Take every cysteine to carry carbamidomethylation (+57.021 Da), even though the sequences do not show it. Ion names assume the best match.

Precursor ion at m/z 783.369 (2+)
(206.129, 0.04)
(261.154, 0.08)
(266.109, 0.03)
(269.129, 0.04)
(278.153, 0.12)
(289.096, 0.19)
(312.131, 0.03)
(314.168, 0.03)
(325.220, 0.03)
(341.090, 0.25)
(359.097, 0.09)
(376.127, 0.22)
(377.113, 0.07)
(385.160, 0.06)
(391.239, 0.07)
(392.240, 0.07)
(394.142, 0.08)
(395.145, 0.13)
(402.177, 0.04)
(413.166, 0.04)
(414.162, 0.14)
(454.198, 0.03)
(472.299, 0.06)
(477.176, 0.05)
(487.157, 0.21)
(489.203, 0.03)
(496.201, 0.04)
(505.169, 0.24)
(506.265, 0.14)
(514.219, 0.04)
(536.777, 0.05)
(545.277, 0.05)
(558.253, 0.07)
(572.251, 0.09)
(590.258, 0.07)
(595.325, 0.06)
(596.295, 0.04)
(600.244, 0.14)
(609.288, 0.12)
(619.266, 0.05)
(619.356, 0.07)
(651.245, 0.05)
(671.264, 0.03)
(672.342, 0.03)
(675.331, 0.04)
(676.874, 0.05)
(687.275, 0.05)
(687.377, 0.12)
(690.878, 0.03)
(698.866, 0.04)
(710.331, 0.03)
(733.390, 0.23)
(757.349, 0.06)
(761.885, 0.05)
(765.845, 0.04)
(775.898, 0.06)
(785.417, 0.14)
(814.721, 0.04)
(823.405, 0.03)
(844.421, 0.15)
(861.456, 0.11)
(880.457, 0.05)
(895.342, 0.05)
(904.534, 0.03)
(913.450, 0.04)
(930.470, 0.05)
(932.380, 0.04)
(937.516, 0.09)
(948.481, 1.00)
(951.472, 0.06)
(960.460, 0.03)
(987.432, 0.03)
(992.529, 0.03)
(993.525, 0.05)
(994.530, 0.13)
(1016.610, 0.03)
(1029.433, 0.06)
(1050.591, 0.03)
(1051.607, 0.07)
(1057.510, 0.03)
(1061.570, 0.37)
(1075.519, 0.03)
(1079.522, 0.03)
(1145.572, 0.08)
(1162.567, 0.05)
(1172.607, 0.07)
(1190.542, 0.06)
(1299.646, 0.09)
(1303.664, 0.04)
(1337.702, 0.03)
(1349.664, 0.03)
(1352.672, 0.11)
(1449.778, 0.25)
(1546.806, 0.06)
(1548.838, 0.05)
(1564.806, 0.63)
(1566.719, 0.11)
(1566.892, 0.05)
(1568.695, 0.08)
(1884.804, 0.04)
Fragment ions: {"y8": 948.481, "y9": 1061.570, "b4": 505.169, "y6": 733.390, "internal SCQ": 376.127, "b4-H2O": 487.157, "y7-NH3": 844.421, "b5-H2O": 600.244, "y4": 506.265, "y2": 278.153, "y7": 861.456, "b3-H2O": 359.097, "y10-NH3": 1172.607, "y5": 619.356, "y3": 391.239, "b3": 377.113, "y10^2": 595.325, "y8-H2O": 930.470, "a4": 477.176, "b6-H2O": 687.275, "y11^2": 675.331, "y12-NH3^2": 710.331, "y11": 1349.664}
Proposed peptide: ESCQISQNLDIMK
Estimated probability: 99%
Modified residues: only the fixed ones; Matched intensity: 40%; Taxon: Homo sapiens; Order taken from the database: E1-S2, M12-K13

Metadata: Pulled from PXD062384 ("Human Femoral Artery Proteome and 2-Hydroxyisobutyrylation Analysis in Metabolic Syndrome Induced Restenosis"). Biological source: Homo sapiens. Peptides were generated by digestion with trypsin. Acquisition was done on timsTOF Pro. Processing: isotope clusters collapsed and converted to charge 1; other peaks left as measured.